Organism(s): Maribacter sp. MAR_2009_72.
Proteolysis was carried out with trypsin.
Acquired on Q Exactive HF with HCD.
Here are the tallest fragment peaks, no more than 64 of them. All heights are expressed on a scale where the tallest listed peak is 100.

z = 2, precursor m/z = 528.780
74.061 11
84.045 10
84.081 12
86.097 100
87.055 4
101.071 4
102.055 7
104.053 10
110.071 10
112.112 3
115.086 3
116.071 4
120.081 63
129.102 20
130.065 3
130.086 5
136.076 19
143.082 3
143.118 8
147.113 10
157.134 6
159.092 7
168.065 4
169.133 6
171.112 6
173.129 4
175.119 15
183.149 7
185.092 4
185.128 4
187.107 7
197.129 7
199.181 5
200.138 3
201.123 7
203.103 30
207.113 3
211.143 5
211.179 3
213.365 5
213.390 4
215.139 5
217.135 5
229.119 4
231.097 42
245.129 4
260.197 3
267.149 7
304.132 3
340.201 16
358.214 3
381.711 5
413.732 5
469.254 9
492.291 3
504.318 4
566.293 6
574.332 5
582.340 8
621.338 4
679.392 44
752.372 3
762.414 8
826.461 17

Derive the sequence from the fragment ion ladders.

The precursor sits at m/z 528.780 with charge 2+, so the neutral mass is 1055.545 Da.

With water plus a proton (19.018) as the starting point, the y ladder from the C-terminus reads:
y1 175.119: +156.101 = R
y3 469.254: +294.135 = possibly F + F
y4 582.340: +113.086 = L/I
y5 679.392: +97.052 = P
y6 826.461: +147.069 = F
Spacing between the final y ion and MH+: 230.09 = maybe E + T, or M + V; order not shown

From these steps alone: {230.09}FPL{294.135}R. Each L may be isoleucine.

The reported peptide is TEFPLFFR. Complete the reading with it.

Gap 230.09 -> TE (230.090)
Gap 294.135 -> FF (294.137)
The peptide's calculated mass is 1055.544 Da.

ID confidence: almost certain
Peak assignments:
- 74.061: a1
- 84.045: E-H2O immonium
- 86.097: L/I immonium
- 102.055: E immonium
- 120.081: F immonium
- 175.119: y1
- 183.149: internal PL-CO
- 203.103: a2
- 211.143: internal PL
- 217.135: internal FP-CO
- 231.097: b2
- 245.129: internal FP
- 340.201: y5++
- 358.214: internal FPL
- 413.732: y6++
- 469.254: y3
- 582.340: y4
- 679.392: y5
- 826.461: y6